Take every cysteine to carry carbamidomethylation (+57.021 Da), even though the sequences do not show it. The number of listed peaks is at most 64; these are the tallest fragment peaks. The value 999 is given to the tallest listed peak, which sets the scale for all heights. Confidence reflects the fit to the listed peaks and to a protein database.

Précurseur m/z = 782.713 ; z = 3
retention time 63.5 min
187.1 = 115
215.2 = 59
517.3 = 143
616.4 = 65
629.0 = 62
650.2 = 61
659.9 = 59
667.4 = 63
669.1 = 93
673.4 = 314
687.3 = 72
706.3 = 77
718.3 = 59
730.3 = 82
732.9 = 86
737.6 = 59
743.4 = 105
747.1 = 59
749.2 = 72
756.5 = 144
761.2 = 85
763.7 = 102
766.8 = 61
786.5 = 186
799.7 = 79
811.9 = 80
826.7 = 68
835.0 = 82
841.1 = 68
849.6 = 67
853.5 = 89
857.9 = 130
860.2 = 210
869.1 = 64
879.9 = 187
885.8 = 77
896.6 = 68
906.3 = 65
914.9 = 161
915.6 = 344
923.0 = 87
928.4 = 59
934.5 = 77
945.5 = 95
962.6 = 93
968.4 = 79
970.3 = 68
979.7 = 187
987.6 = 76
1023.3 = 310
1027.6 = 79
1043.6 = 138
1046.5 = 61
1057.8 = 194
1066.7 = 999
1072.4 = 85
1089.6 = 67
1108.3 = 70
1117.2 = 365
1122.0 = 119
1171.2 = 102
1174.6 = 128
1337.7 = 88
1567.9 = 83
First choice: LTSSENFDDYMKELGVGLATR [confident]
Elemental formula: C101H160N26O36S
Share of listed intensity explained: 50%
Bond coverage: 14 of 20
Source protein: Myelin P2 protein-like (LOC110075877, A0A6J0TAP4)
Protein positions: 11-31
Neutral mass: 2345.117 Da
Annotated peaks: 187.1 = a2; 215.2 = b2; 517.3 = y5; 616.4 = y6; 669.1 = y12++; 673.4 = y7; 786.5 = y8; 857.9 = y15++; 914.9 = y16++; 915.6 = y9 or b16++; 979.7 = y17++; 1023.3 = y18++; 1043.6 = y10; 1066.7 = y19++; 1117.2 = y20++; 1174.6 = y11; 1337.7 = y12; 1567.9 = y14

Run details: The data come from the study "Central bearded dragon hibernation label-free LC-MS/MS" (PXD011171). Sample source (organism): Pogona vitticeps. The protein sample was treated with trypsin for digestion. The instrument used was Orbitrap Fusion Lumos. Fragment masses are of low resolution, good to about 0.5 m/z.